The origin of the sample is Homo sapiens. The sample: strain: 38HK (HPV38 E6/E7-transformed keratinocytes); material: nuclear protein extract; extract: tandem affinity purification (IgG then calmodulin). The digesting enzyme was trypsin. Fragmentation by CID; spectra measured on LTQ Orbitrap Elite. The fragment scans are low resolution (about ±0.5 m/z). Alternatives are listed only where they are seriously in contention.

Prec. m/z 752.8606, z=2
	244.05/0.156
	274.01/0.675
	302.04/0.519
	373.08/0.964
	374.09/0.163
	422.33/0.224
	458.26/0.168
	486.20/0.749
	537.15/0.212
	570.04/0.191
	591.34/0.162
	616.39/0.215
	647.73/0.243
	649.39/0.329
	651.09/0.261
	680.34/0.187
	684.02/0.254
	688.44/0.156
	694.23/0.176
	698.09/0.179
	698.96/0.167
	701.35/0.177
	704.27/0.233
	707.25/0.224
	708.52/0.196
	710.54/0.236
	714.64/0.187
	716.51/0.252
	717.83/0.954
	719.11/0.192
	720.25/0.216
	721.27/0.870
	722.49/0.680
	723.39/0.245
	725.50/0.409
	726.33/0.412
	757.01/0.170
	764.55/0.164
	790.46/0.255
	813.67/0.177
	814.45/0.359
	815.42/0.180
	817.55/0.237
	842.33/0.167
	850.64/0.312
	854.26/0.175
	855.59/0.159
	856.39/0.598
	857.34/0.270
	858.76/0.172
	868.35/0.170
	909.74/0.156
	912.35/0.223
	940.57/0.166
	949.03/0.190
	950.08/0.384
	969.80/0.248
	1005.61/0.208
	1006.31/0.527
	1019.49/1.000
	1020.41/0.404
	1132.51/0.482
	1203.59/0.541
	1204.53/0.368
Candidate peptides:
#1 (+57.02)-MLAIYDGFDGFAK (low, 50%)
#2 M(+57.02)LAIYDGFDGFAK (very low, 20%)
Observed mass: 1503.707 Da
Labelled peaks under the best match: {"y4+": 422.33, "y5+": 537.15, "y8+": 856.39, "y9+": 1019.49, "y10+": 1132.51, "y11+": 1203.59, "b2+": 302.04, "b3+": 373.08, "b4+": 486.20, "b5+": 649.39, "a2+": 274.01, "a4+": 458.26, "b3+ M+1": 374.09, "y8+ M+1": 857.34, "y9+ M+1": 1020.41, "y11+ M+1": 1204.53}